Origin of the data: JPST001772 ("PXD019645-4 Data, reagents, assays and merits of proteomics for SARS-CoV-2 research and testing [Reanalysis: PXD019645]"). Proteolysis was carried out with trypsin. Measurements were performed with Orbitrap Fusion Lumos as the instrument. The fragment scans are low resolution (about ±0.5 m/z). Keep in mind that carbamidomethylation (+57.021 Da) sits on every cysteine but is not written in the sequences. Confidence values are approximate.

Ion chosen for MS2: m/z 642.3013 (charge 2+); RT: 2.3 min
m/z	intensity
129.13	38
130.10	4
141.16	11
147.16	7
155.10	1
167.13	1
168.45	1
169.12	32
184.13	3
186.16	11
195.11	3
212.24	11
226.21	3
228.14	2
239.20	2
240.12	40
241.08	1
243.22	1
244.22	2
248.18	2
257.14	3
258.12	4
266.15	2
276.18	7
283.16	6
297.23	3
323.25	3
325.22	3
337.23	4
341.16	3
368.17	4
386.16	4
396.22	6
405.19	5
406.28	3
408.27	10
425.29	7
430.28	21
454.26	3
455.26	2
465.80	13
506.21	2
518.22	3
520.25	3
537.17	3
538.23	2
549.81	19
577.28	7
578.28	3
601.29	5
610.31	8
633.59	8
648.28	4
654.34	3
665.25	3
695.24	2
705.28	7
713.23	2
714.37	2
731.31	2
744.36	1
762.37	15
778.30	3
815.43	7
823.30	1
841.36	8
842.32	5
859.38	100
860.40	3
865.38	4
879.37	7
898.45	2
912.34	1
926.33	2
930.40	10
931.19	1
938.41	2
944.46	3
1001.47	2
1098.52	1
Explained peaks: 147.16 = y1 | 518.22 = y4 | 665.25 = y5 | 778.30 = y6 | 879.37 = y7 | 405.19 = b3 | 129.13 = y1-H2O | 386.16 = y3-H2O | 648.28 = y5-NH3 | 601.29 = b5-H2O
Match: M[+15.9949]KETIM[+15.9949]NQEK
Reliability: 90%
Modified residues: oxidation on M1 and oxidation on M6; Calculated monoisotopic mass: 1282.5897 Da; Error: -1.3 ppm; Measured neutral mass: 1282.588 Da; Order not fixed by the main ion series: M1-E3, N7-E9